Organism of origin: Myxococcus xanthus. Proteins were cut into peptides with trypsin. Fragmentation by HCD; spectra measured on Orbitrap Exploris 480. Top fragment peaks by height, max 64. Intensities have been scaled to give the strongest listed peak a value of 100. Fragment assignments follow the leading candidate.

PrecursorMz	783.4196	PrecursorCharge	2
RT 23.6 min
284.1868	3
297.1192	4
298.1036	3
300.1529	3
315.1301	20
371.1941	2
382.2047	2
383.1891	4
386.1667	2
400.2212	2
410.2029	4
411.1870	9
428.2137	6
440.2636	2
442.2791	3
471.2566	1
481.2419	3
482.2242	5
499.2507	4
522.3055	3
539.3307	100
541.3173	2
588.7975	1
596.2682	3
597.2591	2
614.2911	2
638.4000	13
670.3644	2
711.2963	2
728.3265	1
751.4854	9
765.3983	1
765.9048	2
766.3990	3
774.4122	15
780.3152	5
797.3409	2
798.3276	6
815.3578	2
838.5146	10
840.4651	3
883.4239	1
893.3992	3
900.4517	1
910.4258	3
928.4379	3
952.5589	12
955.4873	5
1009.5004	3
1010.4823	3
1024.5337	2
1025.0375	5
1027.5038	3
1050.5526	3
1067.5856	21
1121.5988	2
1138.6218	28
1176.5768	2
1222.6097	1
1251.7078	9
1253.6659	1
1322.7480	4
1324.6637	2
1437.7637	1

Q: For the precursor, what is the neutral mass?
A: In daltons, 1564.825, from (m/z − 1.00728) × 2.

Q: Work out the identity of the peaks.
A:
- 442.2791: y4
- 539.3307: y5 +P
- 638.4000: y6 +V
- 751.4854: y7 +L
- 838.5146: y8 +S
- 952.5589: y9 +N
- 1067.5856: y10 +D
- 1138.6218: y11 +A
- 1251.7078: y12 +L
- 1322.7480: y13 +A
- 1437.7637: y14 +D
- 315.1301: b3 +QDA
- 428.2137: b4 +L
- 499.2507: b5 +A
- 728.3265: b7 +DN
- 815.3578: b8 +S
- 928.4379: b9 +L
- 1027.5038: b10 +V
- 522.3055: y5-NH3
- 1050.5526: y10-NH3
- 1121.5988: y11-NH3
- 297.1192: b3-H2O
- 298.1036: b3-NH3
- 410.2029: b4-H2O
- 411.1870: b4-NH3
- 481.2419: b5-H2O
- 482.2242: b5-NH3
- 596.2682: b6-H2O
- 597.2591: b6-NH3
- 711.2963: b7-NH3
- 797.3409: b8-H2O
- 798.3276: b8-NH3
- 910.4258: b9-H2O
- 1009.5004: b10-H2O
- 1010.4823: b10-NH3
- 400.2212: a4
- 471.2566: a5
- 774.4122: parent-H2O++
- 371.1941: internal-DALA

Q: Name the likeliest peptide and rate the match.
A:
1) QDALADNSLVPPVAR, probability 99%

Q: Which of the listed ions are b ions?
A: b3, b4, b5, b7, b8, b9 and b10.